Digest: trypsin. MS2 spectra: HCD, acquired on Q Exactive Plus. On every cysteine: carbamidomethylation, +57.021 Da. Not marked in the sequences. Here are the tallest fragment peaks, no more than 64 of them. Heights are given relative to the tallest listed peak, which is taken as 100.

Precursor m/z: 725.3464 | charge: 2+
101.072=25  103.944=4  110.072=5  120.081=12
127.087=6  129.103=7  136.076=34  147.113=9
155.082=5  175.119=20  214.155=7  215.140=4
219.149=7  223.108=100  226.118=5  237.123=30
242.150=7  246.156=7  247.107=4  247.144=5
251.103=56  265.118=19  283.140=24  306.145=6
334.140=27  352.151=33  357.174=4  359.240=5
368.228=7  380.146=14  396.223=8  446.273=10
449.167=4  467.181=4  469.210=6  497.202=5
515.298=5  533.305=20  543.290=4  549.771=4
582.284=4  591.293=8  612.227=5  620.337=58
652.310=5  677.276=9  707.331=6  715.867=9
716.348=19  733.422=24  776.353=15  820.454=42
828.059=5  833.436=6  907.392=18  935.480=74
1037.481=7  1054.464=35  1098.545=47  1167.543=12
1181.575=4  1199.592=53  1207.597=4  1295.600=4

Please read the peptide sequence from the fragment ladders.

Precursor m/z 725.3464 at 2+ works out to 1448.678 Da neutral mass.

y series (read from the C-terminus; start 19.018, water plus a proton):
y1 175.119: +156.101 = R
y2 246.156: +71.037 = A
y3 359.240: +113.084 = L/I
y4 446.273: +87.033 = S
y5 533.305: +87.032 = S
y6 620.337: +87.032 = S
y7 733.422: +113.085 = L/I
y8 820.454: +87.032 = S
y9 935.480: +115.026 = D
y10 1098.545: +163.065 = Y
y11 1199.592: +101.047 = T
Step from the last y ion to MH+: 250.09 = a gap consistent with S + Y

In the b series, reading runs from the N-terminus and begins at a proton (1.007):
b2 251.103: +250.096 = a gap consistent with S + Y
b3 352.151: +101.048 = T

Putting the steps together: [gap 250.096]TYDSLSSSLAR. This is not a full sequence. Any L could be I.

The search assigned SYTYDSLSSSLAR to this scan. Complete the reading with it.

SY weighs 250.095, for the gap of 250.096.
Peptide mass: 1448.678 Da (calculated).

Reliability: secure
Fragment annotation:
a2 223.11
y9 935.48
y6 620.34
b2 251.10
y11 1199.59
y10 1098.55
y8 820.45
imm Y 136.08
b3 352.15
internal YT-CO 237.12
b3-H2O 334.14
y7 733.42
y5 533.31
y1 175.12
internal YT 265.12
p-H2O++ 716.35
internal TYD 380.15
y4 446.27
y11-H2O++ 591.29
y2 246.16
b5-H2O 612.23
y3 359.24
y5-H2O 515.30
b4-H2O 497.20
internal TYDS 467.18
internal YT-H2O 247.11
y10++ 549.77
y11-H2O 1181.58